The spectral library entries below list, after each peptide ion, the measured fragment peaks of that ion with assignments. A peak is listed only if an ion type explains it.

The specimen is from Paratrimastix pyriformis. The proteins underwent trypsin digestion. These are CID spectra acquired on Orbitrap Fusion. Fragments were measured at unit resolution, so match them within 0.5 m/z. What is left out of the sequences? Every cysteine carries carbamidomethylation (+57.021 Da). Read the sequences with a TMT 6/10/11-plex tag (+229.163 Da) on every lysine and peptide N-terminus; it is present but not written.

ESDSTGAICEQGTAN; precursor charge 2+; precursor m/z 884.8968
#1 362.2 [5.2] y(4)
#2 490.2 [7.2] y(5)
#3 561.2 [10.1] b(3)
#4 619.2 [10.8] y(6)
#5 648.4 [7.2] b(4)
#6 749.3 [17.2] b(5)
#7 761.4 [10.2] y(7)-H2O
#8 779.4 [74.9] y(7)
#9 806.3 [7.7] b(6)
#10 875.8 [35.9] p-H2O^2
#11 877.5 [24.9] b(7)
#12 972.5 [3.6] b(8)-H2O
#13 990.5 [100.0] b(8)
#14 1003.6 [4.4] y(10)-NH3
#15 1020.5 [8.1] y(10)
#16 1150.7 [20.6] b(9)
#17 1279.7 [22.3] b(10)
#18 1407.8 [22.7] b(11)
#19 1410.7 [4.7] y(14)
Posterior probability: 99%

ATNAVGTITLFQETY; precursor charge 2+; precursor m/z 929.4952
#1 540.2 [21.3] y(4)
#2 587.4 [18.0] b(4)
#3 686.5 [49.6] b(5)
#4 687.3 [77.4] y(5)
#5 688.2 [36.7] y(5) M+1
#6 743.3 [10.6] b(6)
#7 901.2 [34.2] y(7)
#8 920.8 [32.1] p-H2O^2
#9 957.6 [44.3] b(8)
#10 1014.5 [11.5] y(8)
#11 1058.7 [28.1] b(9)
#12 1059.7 [21.2] b(9) M+1
#13 1153.7 [10.8] b(10)-H2O
#14 1171.7 [99.1] b(10)
#15 1172.7 [100.0] y(10)
#16 1173.7 [41.7] y(10) M+1
#17 1318.9 [26.9] b(11)
Posterior probability: 99%

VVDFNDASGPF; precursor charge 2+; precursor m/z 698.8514
#1 263.1 [64.9] y(2)
#2 302.2 [2.0] y(3)-H2O
#3 320.2 [34.6] y(3)
#4 389.2 [2.4] y(4)-H2O
#5 407.2 [28.8] y(4)
#6 428.3 [6.3] b(2)
#7 460.2 [4.0] y(5)-H2O
#8 478.2 [5.4] y(5)
#9 543.4 [2.2] b(3)
#10 575.2 [2.3] y(6)-H2O
#11 593.3 [5.8] y(6)
#12 672.4 [2.1] b(4)-H2O
#13 689.9 [65.7] p-H2O^2
#14 804.5 [9.1] b(5)
#15 919.5 [12.2] b(6)
#16 969.4 [5.4] y(9)
#17 990.7 [62.8] b(7)
#18 1059.5 [3.3] b(8)-H2O
#19 1068.4 [1.8] y(10)
#20 1077.6 [70.5] b(8)
#21 1116.6 [5.1] b(9)-H2O
#22 1134.7 [100.0] b(9)
Posterior probability: 99%

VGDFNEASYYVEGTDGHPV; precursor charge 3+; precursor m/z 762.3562
#1 215.1 [5.0] y(2)
#2 352.4 [5.2] y(3)
#3 409.2 [6.1] y(4)
#4 446.5 [11.8] b(6)^2
#5 481.9 [10.0] b(7)^2
#6 524.2 [16.7] y(5)
#7 598.0 [54.8] b(9)-H2O^2
#8 607.1 [17.9] b(9)^2
#9 618.9 [5.7] y(11)^2
#10 625.3 [17.1] y(6)
#11 626.4 [5.3] y(6) M+1
#12 630.4 [11.3] b(4)-H2O
#13 664.3 [13.6] y(7)-H2O
#14 665.3 [5.6] y(7)-H2O M+1
#15 679.6 [4.8] b(10)-H2O^2
#16 682.3 [49.9] y(7)
#17 683.3 [18.1] y(7) M+1
#18 688.5 [74.6] b(10)^2
#19 738.3 [43.6] b(11)^2
#20 793.4 [12.9] y(8)-H2O or b(12)-H2O^2
#21 802.7 [34.5] b(12)^2
#22 811.6 [42.0] y(8)
#23 830.8 [10.7] b(13)^2
#24 881.6 [25.0] b(14)^2
#25 891.5 [6.8] b(6)
#26 910.5 [18.0] y(9)
#27 911.6 [5.7] y(9) M+1
#28 962.6 [8.5] b(7)
#29 963.6 [5.2] b(7) M+1
#30 967.7 [7.7] b(16)^2
#31 1031.5 [13.2] b(8)-H2O
#32 1036.4 [100.0] b(17)^2
#33 1049.5 [9.8] b(8)
#34 1055.6 [5.8] y(10)-H2O
#35 1073.6 [15.3] y(10)
#36 1074.6 [8.6] y(10) M+1
#37 1212.7 [18.2] b(9)
#38 1213.6 [12.1] b(9) M+1
#39 1375.7 [6.5] b(10)
#40 1376.8 [6.4] b(10) M+1
Posterior probability: 99%

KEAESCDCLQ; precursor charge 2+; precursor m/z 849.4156
#1 420.2 [1.5] y(3)
#2 587.5 [6.2] b(1)
#3 639.8 [100.0] b(7)^2
#4 716.6 [10.3] b(2)
#5 719.8 [87.6] b(8)^2
#6 776.4 [91.7] b(9)^2
#7 782.3 [3.1] y(6)
#8 840.7 [38.1] p-H2O^2
#9 916.6 [15.1] b(4)
#10 1003.7 [4.1] b(5)
#11 1163.8 [2.1] b(6)
#12 1278.7 [9.2] b(7)
#13 1279.8 [1.2] b(7) M+1
#14 1438.8 [4.0] b(8)
#15 1551.9 [6.0] b(9)
Posterior probability: 99%

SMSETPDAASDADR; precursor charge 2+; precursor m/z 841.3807
#1 289.3 [6.5] a(1)
#2 317.4 [8.8] b(1)
#3 361.2 [24.6] y(3)
#4 664.2 [31.4] b(4)
#5 705.3 [100.0] y(7)
#6 765.3 [52.5] b(5)
#7 832.4 [21.4] p-H2O^2
#8 834.3 [4.4] a(6)
#9 917.3 [30.3] y(9)
#10 959.3 [4.8] b(7)-H2O
#11 977.4 [94.3] b(7)
#12 1018.5 [13.1] y(10)
#13 1119.7 [10.5] b(9)
#14 1234.7 [12.0] y(12)
#15 1321.7 [36.5] b(11)
#16 1507.7 [37.5] b(13)
#17 1508.8 [7.1] b(13) M+1
Posterior probability: 99%